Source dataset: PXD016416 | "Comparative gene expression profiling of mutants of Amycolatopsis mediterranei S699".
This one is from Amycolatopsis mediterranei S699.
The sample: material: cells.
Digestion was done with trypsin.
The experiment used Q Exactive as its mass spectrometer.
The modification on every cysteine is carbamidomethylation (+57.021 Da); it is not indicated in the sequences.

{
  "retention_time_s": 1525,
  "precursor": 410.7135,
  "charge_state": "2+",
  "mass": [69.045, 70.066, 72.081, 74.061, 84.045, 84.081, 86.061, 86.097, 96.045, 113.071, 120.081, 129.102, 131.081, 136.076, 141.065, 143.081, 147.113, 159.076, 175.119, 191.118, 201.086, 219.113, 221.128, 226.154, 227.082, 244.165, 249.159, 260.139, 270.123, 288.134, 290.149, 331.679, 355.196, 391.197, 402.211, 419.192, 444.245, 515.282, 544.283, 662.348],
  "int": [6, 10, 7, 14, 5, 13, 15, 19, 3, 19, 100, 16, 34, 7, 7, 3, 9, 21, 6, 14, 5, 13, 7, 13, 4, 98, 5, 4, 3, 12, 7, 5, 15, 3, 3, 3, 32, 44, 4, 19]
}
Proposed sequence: GTFAAEPK (0.99)
Elemental formula: C37H57N9O12; Precursor mass error: -0.3 ppm; Share of listed intensity explained: 82%; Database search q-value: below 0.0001; Taxon: Amycolatopsis mediterranei; Neutral mass: 819.412 Da; Residues whose order the peaks leave open: G1-T2, A5-E6
Fragment matches:
- 70.066: imm P
- 74.061: imm T
- 84.045: imm E-18
- 84.081: imm K-17
- 120.081: imm F
- 129.102: y1-18
- 131.081: a2
- 141.065: b2-18
- 143.081: int AA
- 147.113: y1
- 159.076: b2
- 191.118: int FA-28
- 201.086: int AE
- 219.113: int FA
- 226.154: y2-18
- 244.165: y2
- 288.134: b3-18
- 290.149: int FAA
- 331.679: y6^2
- 355.196: y3-18
- 391.197: int TFAA
- 419.192: int FAAE
- 444.245: y4
- 515.282: y5
- 662.348: y6